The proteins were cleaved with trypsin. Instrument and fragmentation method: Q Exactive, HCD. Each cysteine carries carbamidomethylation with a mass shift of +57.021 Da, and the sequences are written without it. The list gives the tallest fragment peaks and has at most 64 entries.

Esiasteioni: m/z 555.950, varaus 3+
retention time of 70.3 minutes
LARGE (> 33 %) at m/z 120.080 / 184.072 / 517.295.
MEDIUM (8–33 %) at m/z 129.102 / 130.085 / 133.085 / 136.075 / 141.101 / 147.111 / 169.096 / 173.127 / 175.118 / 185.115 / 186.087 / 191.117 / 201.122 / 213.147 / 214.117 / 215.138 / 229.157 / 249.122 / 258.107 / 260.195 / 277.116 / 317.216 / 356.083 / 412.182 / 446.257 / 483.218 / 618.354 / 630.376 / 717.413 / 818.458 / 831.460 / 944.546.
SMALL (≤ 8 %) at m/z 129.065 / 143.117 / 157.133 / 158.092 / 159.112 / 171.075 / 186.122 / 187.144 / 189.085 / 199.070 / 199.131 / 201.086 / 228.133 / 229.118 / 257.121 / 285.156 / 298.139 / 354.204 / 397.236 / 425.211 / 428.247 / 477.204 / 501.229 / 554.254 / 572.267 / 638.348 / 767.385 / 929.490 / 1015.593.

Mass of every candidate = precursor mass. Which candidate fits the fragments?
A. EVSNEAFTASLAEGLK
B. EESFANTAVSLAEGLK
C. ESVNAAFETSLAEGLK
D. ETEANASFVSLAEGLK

Chosen: C (ESVNAAFETSLAEGLK). Number of matched b and y ions: 9 for A, 8 for B, 11 for C and 8 for D.

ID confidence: 0.99
Peak identities: 120.080 imm(F), 129.102 y1-H2O, 130.085 y1-NH3, 147.111 y1, 158.092 internal NA-CO, 159.112 y3 2+, 173.127 internal SL-CO, 186.087 internal NA, 186.122 internal VN-CO, 189.085 a2, 199.070 b2-H2O, 201.086 internal AE, 201.122 internal SL, 214.117 internal VN, 249.122 internal FE-CO, 257.121 internal NAA, 258.107 internal AEG, 260.195 y2, 277.116 internal FE, 285.156 internal VNA, 298.139 b3-H2O, 317.216 y3, 412.182 b4-H2O, 428.247 y4-H2O, 446.257 y4, 483.218 b5-H2O, 501.229 b5, 517.295 y5, 554.254 b6-H2O, 572.267 b6, 630.376 y6, 717.413 y7, 818.458 y8, 929.490 y9-H2O